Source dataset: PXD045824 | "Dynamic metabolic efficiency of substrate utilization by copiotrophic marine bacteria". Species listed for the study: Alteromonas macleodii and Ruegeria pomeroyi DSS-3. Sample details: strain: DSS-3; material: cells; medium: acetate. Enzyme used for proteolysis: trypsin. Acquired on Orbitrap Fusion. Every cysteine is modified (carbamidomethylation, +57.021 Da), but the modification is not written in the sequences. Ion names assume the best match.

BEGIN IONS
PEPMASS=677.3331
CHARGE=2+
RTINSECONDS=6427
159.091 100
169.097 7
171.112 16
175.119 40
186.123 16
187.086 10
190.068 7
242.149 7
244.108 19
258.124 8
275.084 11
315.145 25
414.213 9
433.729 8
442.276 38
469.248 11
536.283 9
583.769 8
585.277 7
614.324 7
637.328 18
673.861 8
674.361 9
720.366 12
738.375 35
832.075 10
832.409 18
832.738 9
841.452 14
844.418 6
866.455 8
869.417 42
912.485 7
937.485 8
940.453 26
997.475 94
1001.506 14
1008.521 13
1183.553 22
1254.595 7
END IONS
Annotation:
- y1, 175.119
- y4, 536.283
- y5, 637.328
- y6, 738.375
- y7, 869.417
- y8, 940.453
- y9, 997.475
- y10, 1183.553
- y11, 1254.595
- b2, 171.112
- b4, 414.213
- y6-H2O, 720.366
- y10-NH3²⁺, 583.769
- internal WG, 244.108
- internal AW, 258.124
- internal AWG, 315.145
- imm. W, 159.091
Assignment: VAWGAMTTFVDR
Estimated confidence: confident
Chemical formula: C61H92N16O17S
Theoretical neutral mass: 1352.6547 Da
Error: -2.3 ppm
Intensity explained: 66%
Bond coverage: 9 of 11
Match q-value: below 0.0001
Source protein: L-ornithine N(alpha)-acyltransferase (SPO2489, Q5LQK0)
Location: 135-146
Protein's organism: Ruegeria pomeroyi
Observed mass: 1352.652 Da